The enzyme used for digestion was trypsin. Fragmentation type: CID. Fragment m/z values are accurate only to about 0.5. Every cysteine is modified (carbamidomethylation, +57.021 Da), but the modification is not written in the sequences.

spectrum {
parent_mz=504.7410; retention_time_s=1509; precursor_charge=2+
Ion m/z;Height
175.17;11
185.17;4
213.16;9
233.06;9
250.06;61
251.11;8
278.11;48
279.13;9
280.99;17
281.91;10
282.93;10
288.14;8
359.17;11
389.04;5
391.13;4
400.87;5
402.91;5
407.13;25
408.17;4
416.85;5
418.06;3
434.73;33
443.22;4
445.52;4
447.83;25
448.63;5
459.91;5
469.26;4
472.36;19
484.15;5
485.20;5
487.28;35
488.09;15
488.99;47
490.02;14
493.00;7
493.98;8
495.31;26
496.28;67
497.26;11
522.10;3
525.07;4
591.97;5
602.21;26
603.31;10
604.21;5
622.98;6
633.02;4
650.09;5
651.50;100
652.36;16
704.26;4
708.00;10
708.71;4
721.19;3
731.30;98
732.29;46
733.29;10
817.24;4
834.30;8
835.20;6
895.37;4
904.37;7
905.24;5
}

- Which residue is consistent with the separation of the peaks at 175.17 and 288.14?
  Gap of 112.97 observed, consistent with residue mass 113.08 for leucine or isoleucine (L/I).

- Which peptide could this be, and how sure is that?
  NYEDQALR
Reliability: 0.99
Competing matches: none in contention

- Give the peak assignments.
  * 175.17 = y_1
* 250.06 = a_2
* 278.11 = b_2
* 288.14 = y_2
* 359.17 = y_3
* 389.04 = b_3-18
* 407.13 = b_3
* 408.17 = b_3 13C
* 447.83 = y_7^2
* 469.26 = y_4-18
* 487.28 = y_4
* 488.09 = y_4 13C
* 522.10 = b_4
* 602.21 = y_5
* 603.31 = y_5 13C
* 650.09 = b_5
* 704.26 = b_6-17
* 721.19 = b_6
* 731.30 = y_6
* 732.29 = y_6 13C
* 817.24 = b_7-17
* 834.30 = b_7
* 835.20 = b_7 13C

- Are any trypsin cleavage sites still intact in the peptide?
  No site was missed.

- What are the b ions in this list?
  b2, b3, b4, b5, b6 and b7.

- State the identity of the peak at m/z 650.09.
  m/z 650.09 is b_5: the first 5 residues (NYEDQ), charge 1+.